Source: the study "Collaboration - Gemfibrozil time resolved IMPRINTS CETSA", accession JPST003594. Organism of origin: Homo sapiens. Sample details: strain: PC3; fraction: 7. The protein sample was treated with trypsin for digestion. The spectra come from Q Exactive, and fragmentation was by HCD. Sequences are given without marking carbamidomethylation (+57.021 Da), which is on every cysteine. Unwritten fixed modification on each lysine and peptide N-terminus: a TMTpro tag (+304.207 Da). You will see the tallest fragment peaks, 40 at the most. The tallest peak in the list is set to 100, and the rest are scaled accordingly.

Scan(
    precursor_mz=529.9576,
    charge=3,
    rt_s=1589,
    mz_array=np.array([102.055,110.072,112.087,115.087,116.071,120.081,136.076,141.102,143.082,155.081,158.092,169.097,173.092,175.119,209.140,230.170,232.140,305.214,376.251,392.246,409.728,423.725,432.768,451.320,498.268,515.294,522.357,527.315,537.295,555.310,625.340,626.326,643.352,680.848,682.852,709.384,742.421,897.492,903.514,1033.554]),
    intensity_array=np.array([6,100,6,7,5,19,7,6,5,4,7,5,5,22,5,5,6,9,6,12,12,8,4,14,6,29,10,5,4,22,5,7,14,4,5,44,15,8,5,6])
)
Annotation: imm H = 110.072, b4 = 709.384, y5 = 515.294, b2 = 555.310, y1 = 175.119, y7 = 742.421, y6 = 643.352, b1 = 392.246, tag ion = 305.214, b5²⁺ = 423.725, y1-NH3 = 158.092, imm Y = 136.076, y6-NH3 = 626.326, y10 = 1033.554, y5-NH3 = 498.268, internal-PA-CO = 141.102, imm R-NH3 = 112.087, a2 = 527.315, y6-H2O = 625.340, internal-PA = 169.097, internal-AT = 173.092, internal-PG = 155.081
Best candidate: SYPGHVQPATAR
Match probability: 99%
Modifications: only the fixed ones | Molecular formula: C64[13C]7H111N19[15N]2O20 | Monoisotopic mass: 1586.8490 Da | Explained intensity: 73% | Precursor neutral mass: 1586.851 Da | Order taken from the database: P3-G4, P8-A11